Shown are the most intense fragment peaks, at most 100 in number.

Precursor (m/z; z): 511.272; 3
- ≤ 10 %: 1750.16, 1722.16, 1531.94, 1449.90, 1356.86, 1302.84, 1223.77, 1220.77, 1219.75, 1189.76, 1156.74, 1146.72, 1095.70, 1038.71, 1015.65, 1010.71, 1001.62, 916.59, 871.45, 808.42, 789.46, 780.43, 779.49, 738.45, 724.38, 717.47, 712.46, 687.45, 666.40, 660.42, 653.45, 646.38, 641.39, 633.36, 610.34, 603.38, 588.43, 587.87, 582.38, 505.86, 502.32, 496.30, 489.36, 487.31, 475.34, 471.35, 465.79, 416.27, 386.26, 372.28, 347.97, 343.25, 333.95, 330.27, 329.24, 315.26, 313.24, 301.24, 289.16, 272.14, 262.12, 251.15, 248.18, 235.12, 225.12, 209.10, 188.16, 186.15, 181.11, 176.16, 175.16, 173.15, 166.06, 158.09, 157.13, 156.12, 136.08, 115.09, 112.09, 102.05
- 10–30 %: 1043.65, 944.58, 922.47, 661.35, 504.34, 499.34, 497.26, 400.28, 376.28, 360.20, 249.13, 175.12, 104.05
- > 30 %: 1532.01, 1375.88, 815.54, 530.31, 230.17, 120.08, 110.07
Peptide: [TMT6plex]-VSNMFNLHAGGR
ID confidence: 99%
Molecular formula: C63[13C]4H107N20[15N]O18S; Theoretical neutral mass: 1530.7928 Da; Share of listed intensity explained: 40%; Bond coverage: 10 of 11; Species: Homo sapiens; Observed mass: 1530.794 Da
Peak assignments:
175.12	y1
289.16	y3
360.20	y4
497.26	y5
249.13	y5(2+)
610.34	y6
724.38	y7
871.45	y8
329.24	b1
416.27	b2
530.31	b3
661.35	b4
808.42	b5
922.47	b6
158.09	y1-NH3
272.14	y3-NH3
301.24	a1
502.32	a3
633.36	a4
780.43	a5
104.05	imm M
110.07	imm H
112.09	imm R-NH3
120.08	imm F
230.17	intact tag

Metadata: Sample organism: Homo sapiens. The sample: material: esophageal biopsy; multiplexed: Barrett's esophagus, paired adjacent normal and non-Barrett's control biopsies. Protein cleavage by trypsin. Data were collected on Q Exactive HF-X. Fragments with a clear isotope pattern were recalculated as singly charged ions.